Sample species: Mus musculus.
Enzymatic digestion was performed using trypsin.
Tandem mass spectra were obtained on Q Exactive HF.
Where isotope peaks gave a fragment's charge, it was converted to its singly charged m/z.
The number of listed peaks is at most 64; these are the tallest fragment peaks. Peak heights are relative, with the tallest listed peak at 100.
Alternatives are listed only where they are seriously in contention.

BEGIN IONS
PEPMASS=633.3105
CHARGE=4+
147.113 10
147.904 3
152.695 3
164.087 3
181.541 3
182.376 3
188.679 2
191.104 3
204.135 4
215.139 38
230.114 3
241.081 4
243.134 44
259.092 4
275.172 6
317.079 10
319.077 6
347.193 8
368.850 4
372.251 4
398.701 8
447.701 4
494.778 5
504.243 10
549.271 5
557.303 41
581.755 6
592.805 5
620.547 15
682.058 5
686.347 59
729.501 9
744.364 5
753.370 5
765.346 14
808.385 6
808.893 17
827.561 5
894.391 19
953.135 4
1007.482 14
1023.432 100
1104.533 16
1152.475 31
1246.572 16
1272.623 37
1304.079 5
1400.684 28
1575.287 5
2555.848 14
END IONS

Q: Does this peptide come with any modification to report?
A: No modification to report.

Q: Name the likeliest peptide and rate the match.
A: SEGHEEKPLPPAQSQTQEGGPAAGK - confident, 99%

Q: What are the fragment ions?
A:
* 147.113 = y1
* 204.135 = y2
* 230.114 = internal-QT
* 241.081 = internal-EE-H2O
* 259.092 = internal-EE
* 275.172 = y3
* 368.850 = b10 3+
* 398.701 = y9-H2O 2+
* 447.701 = b8 2+
* 504.243 = b9 2+
* 557.303 = y7
* 686.347 = y8
* 744.364 = b14 2+
* 753.370 = y16-H2O 2+
* 808.385 = b15 2+
* 894.391 = b8
* 1007.482 = b9
* 1104.533 = b10
* 1272.623 = b12
* 1400.684 = b13

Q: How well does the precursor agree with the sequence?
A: Computed m/z 633.3097, giving +1.3 ppm error.

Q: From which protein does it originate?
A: Microtubule-associated protein 6 (Map6, Q7TSJ2), residues 294 to 318.

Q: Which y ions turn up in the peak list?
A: y1, y2, y3, y7 and y8.

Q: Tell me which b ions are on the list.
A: b8, b9, b10, b12, b13, b14 and b15.